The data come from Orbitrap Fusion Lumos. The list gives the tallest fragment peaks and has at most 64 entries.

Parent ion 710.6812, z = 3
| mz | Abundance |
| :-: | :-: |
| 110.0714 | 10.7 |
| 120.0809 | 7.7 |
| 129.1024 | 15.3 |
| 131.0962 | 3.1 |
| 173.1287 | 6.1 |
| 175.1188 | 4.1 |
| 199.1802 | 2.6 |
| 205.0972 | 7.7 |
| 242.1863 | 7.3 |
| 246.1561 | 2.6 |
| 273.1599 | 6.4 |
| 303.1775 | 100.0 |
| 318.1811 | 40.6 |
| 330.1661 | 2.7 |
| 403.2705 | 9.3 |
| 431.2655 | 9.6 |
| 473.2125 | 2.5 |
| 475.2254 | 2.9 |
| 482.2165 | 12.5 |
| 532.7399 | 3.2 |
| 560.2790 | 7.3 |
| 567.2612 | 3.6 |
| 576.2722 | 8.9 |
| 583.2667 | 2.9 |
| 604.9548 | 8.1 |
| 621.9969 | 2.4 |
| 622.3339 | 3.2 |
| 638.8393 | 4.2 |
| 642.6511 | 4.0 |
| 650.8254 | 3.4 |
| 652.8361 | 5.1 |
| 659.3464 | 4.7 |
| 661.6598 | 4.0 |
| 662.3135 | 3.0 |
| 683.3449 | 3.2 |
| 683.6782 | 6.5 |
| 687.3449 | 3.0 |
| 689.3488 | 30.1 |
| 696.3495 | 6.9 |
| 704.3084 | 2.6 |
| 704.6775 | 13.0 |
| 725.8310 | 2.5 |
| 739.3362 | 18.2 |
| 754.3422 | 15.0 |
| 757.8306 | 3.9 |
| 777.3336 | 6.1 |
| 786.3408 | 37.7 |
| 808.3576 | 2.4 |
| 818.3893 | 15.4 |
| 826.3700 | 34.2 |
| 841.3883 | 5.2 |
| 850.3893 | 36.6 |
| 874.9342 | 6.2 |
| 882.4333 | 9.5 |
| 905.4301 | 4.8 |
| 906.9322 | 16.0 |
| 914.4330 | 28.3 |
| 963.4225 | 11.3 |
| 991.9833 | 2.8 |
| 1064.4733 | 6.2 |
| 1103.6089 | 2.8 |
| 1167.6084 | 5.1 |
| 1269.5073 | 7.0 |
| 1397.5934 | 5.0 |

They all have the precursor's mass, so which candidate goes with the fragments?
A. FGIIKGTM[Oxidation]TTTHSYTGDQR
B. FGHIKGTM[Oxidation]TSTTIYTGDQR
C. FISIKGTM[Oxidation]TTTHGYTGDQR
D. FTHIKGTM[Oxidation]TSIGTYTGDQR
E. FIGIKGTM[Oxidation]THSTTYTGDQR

A (FGIIKGTM[Oxidation]TTTHSYTGDQR).

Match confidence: 99%
Peaks accounted for: 175.1188 -> y1 +R, 303.1775 -> y2 +Q, 475.2254 -> y4 +GD, 576.2722 -> y5 +T, 739.3362 -> y6 +Y, 826.3700 -> y7 +S, 963.4225 -> y8 +H, 482.2165 -> y8++, 1064.4733 -> y9 +T, 532.7399 -> y9++, 583.2667 -> y10++ +T, 757.8306 -> y13++ +TM[Oxidation]T, 786.3408 -> y14++ +G, 850.3893 -> y15++ +K, 906.9322 -> y16++ +I, 604.9548 -> y16+++, 642.6511 -> y17+++ +I, 991.9833 -> y18++ +G, 661.6598 -> y18+++, 205.0972 -> b2 +FG, 318.1811 -> b3 +I, 431.2655 -> b4 +I, 1167.6084 -> b11, 652.8361 -> b12++ +H, 696.3495 -> b13++ +S, 914.4330 -> b17++, 808.3576 -> y7-H2O, 473.2125 -> y8-H2O++, 725.8310 -> y13-CH4SO++, 754.3422 -> y14-CH4SO++, 777.3336 -> y14-H2O++, 818.3893 -> y15-CH4SO++, 841.3883 -> y15-H2O++, 874.9342 -> y16-CH4SO++, 1103.6089 -> b11-CH4SO, 687.3449 -> b13-H2O++, 905.4301 -> b17-H2O++, 403.2705 -> a4, 689.3488 -> parent-CH4SO+++, 704.6775 -> parent-H2O+++, 242.1863 -> internal-IK, 110.0714 -> immonium H, 120.0809 -> immonium F